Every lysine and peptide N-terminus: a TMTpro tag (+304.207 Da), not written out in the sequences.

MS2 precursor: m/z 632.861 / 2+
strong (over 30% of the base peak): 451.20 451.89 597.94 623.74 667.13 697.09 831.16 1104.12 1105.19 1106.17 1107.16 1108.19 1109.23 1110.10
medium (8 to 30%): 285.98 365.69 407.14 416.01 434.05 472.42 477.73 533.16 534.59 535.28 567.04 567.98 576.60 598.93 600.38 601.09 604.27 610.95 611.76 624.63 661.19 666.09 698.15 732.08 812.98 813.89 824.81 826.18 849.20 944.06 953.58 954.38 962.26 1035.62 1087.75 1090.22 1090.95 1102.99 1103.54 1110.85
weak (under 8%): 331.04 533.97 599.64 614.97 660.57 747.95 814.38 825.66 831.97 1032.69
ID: EVQSTLQR
Confidence: very strong
PTMs: only the fixed ones | Elemental formula: C47[13C]7H94N14[15N]2O18 | Matched intensity: 23% | Backbone bonds with an ion: 7 of 7 | Residues the ladder does not order: none
Peak annotations: precursor-H2O++ = 623.74; y7 = 831.16; b1 = 434.05; b6 = 962.26; b7 = 1090.22; b2 = 533.16; y3 = 416.01; b5 = 849.20; b3 = 661.19; y2-NH3 = 285.98; y6 = 732.08; y5 = 604.27; b4 = 747.95; y7 isotope = 831.97; y7-NH3 = 814.38; b2 isotope = 533.97

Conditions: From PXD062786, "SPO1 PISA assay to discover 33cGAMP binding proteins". This sample is of Bacillus phage SPO1 origin. Experimental condition: material: phage-infected cell lysate; extract: soluble protein after heat treatment (PISA); multiplexed conditions: buffer control, 3′3′-cGAMP 200 µM, 3′3′-cGG 200 µM; heat gradient 48–58 °C. Digestion was done with trypsin. Instrument = Orbitrap Eclipse; fragmentation = CID. Fragments were measured at unit resolution, so match them within 0.5 m/z.